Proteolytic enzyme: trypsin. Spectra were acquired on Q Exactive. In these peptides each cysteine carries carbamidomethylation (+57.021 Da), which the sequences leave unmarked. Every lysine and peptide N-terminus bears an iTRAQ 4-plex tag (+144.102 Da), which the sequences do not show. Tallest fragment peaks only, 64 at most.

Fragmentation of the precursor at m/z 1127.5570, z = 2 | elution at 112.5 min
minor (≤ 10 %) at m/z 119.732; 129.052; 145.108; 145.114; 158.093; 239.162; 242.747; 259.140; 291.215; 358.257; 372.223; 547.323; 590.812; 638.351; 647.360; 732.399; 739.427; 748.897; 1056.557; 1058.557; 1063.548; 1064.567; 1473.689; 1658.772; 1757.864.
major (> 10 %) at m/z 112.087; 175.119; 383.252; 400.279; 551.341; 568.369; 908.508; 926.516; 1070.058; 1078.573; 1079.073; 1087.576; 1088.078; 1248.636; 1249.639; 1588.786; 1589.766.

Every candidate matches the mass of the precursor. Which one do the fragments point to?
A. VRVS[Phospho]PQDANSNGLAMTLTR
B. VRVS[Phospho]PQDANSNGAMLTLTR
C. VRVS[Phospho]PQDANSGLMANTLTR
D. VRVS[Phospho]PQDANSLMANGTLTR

Option D: VRVS[Phospho]PQDANSLMANGTLTR. b and y ions with a match: 5 for A, 5 for B, 5 for C and 7 for D.

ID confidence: 99%
Explained peaks: 1079.073 = prec-H3PO4++ 13C, 1078.573 = prec-H3PO4++, 568.369 = b4-H3PO4, 400.279 = b2, 1249.639 = y12 13C, 175.119 = y1, 1248.636 = y12, 908.508 = b7-H3PO4, 1588.786 = y15, 112.087 = immonium R-NH3, 383.252 = b2-NH3, 590.812 = b10-H3PO4++, 259.140 = y2-NH3, 547.323 = y5, 647.360 = b11-H3PO4++, 145.108 = cleaved tag, 1063.548 = y10, 158.093 = y1-NH3, 732.399 = y7, 372.223 = y3-NH3